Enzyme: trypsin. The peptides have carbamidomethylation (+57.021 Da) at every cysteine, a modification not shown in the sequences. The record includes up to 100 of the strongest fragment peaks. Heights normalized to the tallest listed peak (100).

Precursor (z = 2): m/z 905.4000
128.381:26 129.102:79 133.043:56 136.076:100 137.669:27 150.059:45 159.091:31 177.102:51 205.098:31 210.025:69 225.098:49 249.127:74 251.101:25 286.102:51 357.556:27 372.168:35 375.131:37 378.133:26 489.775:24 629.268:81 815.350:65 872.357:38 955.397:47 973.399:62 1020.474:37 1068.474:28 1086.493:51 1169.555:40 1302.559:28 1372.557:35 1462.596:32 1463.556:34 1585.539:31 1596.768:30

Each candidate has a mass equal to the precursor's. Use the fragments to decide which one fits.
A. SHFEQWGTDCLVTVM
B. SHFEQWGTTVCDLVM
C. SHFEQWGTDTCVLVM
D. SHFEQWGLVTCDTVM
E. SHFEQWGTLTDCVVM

Best fit: E
Matches (b and y ions) = 8 for A, 8 for B, 8 for C, 7 for D and 11 for E.

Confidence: 99%
Fragment matches:
133.043: C(cam) immonium
150.059: y1
159.091: W immonium
225.098: b2
249.127: y2
372.168: b3
375.131: internal DCV
629.268: b5
815.350: b6
872.357: b7
955.397: b8-18
973.399: b8
1068.474: b9-18
1086.493: b9
1169.555: b10-18
1302.559: b11
1462.596: b12